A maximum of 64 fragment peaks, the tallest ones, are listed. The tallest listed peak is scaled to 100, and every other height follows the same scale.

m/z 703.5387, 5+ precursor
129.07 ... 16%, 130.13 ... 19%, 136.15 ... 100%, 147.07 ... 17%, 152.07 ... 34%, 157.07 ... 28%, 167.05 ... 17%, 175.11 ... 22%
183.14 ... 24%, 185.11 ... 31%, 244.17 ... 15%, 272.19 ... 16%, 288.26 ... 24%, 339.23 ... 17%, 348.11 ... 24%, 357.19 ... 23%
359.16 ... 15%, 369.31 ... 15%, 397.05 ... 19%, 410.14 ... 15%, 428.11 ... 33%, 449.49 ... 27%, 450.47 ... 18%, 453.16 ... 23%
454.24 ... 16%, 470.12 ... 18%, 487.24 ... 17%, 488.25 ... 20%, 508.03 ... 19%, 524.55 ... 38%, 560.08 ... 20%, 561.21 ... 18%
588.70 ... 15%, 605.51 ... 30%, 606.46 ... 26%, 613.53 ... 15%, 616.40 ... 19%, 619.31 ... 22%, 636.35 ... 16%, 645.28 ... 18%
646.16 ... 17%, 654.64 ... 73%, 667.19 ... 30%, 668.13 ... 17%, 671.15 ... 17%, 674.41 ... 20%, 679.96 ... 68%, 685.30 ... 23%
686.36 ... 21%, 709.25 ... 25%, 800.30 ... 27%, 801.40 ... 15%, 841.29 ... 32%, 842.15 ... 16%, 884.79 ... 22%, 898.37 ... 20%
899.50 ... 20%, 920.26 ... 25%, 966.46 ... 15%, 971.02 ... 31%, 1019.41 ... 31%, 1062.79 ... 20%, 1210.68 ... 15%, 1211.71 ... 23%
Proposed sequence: unidentified
Neutral mass: 3512.657 Da

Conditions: organism=Mus musculus. Tandem mass spectra were obtained on Orbitrap Fusion Lumos. MS2 resolution: low (0.5 m/z tolerance).